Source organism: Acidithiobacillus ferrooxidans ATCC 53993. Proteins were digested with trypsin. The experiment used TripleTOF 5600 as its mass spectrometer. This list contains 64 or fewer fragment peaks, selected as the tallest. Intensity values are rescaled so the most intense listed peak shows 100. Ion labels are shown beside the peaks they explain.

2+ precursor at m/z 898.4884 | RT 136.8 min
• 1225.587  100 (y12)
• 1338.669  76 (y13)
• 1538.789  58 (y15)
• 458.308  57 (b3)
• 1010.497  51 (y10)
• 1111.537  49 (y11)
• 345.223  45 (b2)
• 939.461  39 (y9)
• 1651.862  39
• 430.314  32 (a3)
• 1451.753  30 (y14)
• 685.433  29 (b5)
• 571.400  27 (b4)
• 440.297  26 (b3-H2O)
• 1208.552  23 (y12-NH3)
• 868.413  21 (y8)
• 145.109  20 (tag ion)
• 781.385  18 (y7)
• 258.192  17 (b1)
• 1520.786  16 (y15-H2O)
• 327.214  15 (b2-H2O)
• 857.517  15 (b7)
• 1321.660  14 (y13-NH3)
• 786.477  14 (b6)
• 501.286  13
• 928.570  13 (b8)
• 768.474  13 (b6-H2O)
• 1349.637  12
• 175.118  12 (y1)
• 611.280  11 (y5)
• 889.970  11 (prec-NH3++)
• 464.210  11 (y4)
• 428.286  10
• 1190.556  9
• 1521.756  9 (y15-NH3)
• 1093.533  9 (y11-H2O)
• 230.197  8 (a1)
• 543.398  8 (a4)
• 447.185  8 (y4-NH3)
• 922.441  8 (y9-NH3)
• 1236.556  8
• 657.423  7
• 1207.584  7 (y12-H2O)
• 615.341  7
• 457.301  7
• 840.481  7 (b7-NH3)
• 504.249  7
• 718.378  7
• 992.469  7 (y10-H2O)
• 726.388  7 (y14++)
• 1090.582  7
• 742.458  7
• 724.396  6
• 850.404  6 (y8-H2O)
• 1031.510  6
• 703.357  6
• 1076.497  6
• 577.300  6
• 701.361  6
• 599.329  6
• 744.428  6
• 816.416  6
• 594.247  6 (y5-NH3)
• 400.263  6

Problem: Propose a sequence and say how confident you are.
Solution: (+144.10)-LSILNTAASGIFSSDR
Est. probability: 99%

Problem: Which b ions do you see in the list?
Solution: b1, b2, b3, b4, b5, b6, b7 and b8.

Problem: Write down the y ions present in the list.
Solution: y1, y4, y5, y7, y8, y9, y10, y11, y12, y13, y14 and y15.

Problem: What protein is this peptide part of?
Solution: Alpha-1,4 glucan phosphorylase (DN052_05635, A0A2W1KJH2), residues 794 to 809.

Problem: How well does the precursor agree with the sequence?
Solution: Using the theoretical m/z of 898.4872, one obtains an error of +1.4 ppm.